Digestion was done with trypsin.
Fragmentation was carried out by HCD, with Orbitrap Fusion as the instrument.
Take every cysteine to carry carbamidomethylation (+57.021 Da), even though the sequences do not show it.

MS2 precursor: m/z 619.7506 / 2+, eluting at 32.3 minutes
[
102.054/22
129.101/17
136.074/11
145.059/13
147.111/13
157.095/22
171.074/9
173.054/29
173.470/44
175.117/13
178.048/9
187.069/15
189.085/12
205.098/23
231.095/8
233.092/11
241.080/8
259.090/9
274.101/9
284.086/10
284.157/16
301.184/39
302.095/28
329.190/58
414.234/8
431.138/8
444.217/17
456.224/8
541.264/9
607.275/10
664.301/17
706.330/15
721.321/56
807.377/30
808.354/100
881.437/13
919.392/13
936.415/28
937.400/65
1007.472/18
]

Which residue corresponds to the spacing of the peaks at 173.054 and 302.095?
Observed difference: 129.041. Matching residue: glutamate (E). Residue mass: 129.043.

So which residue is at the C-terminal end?
R (arginine).

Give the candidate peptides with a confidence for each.
* DGEESGGYDGPR [99%]

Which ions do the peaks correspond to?
102.05 immonium E, 136.07 immonium Y, 145.06 a2, 173.05 b2, 175.12 y1, 187.07 int(GE), 231.10 int(EE-CO), 241.08 int(EE-H2O), 259.09 int(EE), 274.10 a3, 284.09 b3-H2O, 302.10 b3, 329.19 y3, 431.14 b4, 444.22 y4, 607.28 y5, 664.30 y6, 721.32 y7, 808.35 y8, 919.39 y9-H2O, 937.40 y9

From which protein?
Protein disulfide-isomerase (H4Q32_018388, A0ABQ8LC66), residues 163 to 174 (other genes whose proteins hold it: 1).

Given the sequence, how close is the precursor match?
m/z (calc) = 619.7496; error = +1.6 ppm.

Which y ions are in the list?
y1, y3, y4, y5, y6, y7, y8 and y9.

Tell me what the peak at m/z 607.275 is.
m/z 607.275 is identified as y5, representing the last 5 residues (YDGPR), charge 1+.